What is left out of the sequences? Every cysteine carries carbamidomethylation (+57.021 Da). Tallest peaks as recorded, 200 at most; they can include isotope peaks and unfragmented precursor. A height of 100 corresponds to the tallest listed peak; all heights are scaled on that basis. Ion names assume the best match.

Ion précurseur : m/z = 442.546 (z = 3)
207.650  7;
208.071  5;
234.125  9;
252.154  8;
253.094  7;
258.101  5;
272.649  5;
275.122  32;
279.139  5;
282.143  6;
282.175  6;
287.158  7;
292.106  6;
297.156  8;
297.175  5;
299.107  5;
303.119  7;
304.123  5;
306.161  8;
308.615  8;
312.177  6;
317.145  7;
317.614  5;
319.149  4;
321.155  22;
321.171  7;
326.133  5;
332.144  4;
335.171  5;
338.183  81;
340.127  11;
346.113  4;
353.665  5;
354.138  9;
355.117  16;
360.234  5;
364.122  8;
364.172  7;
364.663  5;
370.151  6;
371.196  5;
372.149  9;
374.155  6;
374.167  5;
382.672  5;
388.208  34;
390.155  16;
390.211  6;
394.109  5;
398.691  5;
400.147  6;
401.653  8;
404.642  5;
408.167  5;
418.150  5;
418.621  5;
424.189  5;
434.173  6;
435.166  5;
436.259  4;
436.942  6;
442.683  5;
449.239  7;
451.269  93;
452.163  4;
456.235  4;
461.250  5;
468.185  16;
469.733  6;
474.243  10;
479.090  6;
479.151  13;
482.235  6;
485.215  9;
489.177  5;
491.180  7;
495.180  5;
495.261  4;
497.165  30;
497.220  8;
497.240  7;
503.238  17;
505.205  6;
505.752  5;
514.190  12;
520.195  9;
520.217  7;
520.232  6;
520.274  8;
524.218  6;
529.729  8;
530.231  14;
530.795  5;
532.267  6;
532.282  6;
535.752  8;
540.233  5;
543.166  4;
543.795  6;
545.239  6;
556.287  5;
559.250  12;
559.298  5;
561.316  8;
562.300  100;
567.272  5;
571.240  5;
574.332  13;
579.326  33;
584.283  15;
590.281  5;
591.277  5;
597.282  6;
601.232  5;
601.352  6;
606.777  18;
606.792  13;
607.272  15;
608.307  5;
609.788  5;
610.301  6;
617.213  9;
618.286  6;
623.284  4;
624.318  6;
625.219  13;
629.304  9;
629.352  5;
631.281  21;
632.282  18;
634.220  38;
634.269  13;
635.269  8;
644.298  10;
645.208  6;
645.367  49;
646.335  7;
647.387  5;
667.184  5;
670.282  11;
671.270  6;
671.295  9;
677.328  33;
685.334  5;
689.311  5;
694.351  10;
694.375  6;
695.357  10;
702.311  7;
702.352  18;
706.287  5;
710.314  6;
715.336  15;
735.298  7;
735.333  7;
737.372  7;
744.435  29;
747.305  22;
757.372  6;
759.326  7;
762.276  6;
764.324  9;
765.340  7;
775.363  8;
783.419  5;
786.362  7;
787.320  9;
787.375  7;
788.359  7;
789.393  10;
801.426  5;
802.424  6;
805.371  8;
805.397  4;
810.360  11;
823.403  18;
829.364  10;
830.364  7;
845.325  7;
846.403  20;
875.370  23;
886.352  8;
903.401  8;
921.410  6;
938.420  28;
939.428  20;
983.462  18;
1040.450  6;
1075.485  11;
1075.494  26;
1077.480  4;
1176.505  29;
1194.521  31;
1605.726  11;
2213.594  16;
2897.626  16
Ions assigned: y2-NH3 321.16, y2 338.18, b6++ 374.16, b3 388.21, HHD internal 390.16, y3 451.27, HDED internal 497.17, b4 503.24, y8-NH3++ 529.73, y4-H2O 561.32, y4-NH3 562.30, y4 579.33, y9++ 606.78, y5-NH3 677.33, y5 694.35, b6 747.31, y6-H2O 805.40, y6 823.40, b7 875.37, y7-NH3 921.41, y7 938.42, y7 13C 939.43, y8 1075.49, y9-H2O 1194.52
Peptide matches:
  IHHDEDQLYR 99%
Formula: C57H84N18O19
Calculated mass: 1324.6160 Da
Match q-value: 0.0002
Observed mass: 1324.616 Da
Order not shown by the fragments: Y9-R10

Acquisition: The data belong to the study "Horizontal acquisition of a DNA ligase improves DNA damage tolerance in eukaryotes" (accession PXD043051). The biological source of the sample is Adineta vaga. The sample: material: whole animal soluble protein extract. Digestion was done with trypsin. For these measurements the instrument was timsTOF Pro.